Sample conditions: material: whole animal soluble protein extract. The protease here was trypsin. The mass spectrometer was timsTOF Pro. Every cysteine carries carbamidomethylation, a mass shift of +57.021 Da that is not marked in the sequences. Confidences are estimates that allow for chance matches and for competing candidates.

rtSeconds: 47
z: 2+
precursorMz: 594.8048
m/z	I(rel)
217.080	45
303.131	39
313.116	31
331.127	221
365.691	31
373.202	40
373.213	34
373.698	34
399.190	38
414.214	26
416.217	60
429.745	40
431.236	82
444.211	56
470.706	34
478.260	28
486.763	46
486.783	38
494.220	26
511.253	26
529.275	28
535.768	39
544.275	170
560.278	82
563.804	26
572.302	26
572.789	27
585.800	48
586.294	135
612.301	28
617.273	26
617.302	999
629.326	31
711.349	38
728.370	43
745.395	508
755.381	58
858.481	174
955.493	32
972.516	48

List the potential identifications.
TDNLKGEQQR
P(correct): 0.99

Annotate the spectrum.
217.080 → b2
303.131 → a3
313.116 → b3-H2O
331.127 → b3
373.202 → y6++
414.214 → y3-NH3
416.217 → a4
429.745 → y7++
431.236 → y3
444.211 → b4
478.260 → y8-NH3++
486.763 → y8++
535.768 → y9-NH3++
544.275 → y9++
560.278 → y4
572.302 → b5
585.800 → prec-H2O++
586.294 → prec-NH3++
612.301 → b6-NH3
617.302 → y5
629.326 → b6
728.370 → y6-NH3
745.395 → y6
858.481 → y7
955.493 → y8-NH3
972.516 → y8